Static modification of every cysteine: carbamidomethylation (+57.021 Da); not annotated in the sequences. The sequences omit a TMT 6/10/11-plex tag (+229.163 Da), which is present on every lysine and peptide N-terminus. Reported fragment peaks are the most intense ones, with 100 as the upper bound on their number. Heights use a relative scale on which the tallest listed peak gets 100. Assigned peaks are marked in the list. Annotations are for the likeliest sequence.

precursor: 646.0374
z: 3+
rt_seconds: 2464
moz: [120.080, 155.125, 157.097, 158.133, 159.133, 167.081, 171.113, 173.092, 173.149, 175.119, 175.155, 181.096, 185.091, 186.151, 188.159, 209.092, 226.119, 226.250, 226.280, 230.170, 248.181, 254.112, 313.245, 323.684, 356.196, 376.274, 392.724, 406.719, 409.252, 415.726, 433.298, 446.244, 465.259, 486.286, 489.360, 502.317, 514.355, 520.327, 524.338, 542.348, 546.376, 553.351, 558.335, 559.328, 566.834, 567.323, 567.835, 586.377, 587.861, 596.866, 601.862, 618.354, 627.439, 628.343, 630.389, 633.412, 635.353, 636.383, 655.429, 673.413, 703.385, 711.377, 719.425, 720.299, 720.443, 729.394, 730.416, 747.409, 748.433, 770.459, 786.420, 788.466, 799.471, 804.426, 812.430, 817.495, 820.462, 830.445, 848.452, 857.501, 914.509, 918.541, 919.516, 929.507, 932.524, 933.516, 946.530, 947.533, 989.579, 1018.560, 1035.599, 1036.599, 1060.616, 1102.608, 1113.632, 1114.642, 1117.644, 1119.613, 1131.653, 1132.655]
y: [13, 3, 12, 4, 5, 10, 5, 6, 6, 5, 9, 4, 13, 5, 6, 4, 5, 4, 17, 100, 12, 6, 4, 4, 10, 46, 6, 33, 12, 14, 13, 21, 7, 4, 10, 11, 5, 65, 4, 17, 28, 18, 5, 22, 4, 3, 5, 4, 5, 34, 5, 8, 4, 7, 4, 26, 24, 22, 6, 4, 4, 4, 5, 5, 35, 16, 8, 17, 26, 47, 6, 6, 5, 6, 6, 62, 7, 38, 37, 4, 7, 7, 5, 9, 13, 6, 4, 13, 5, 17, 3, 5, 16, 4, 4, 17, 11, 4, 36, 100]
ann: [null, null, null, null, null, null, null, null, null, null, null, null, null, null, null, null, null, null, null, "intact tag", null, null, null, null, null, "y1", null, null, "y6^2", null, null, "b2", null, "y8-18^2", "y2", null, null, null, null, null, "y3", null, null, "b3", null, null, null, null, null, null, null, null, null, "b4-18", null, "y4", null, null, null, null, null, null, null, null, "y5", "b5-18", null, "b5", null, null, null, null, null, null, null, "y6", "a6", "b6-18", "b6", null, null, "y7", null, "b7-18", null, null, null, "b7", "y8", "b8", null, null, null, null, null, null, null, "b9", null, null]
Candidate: TDLSTTVATPSSGLK [0.99]
Modifications: only the fixed ones
Bond coverage: 12 of 14
Protein: Histone-lysine N-methyltransferase 2A (KMT2A, Q03164)
Species: Homo sapiens
Order taken from the database: T1-D2, S4-T5

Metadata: Sample origin: Homo sapiens. Recorded for this sample: strain: SaOS-2; material: osteosarcoma cells; tmt mix: MST4 overexpression and empty vector control, three replicates each. Enzyme used for proteolysis: trypsin. Tandem mass spectra were obtained on Orbitrap Fusion by means of HCD fragmentation.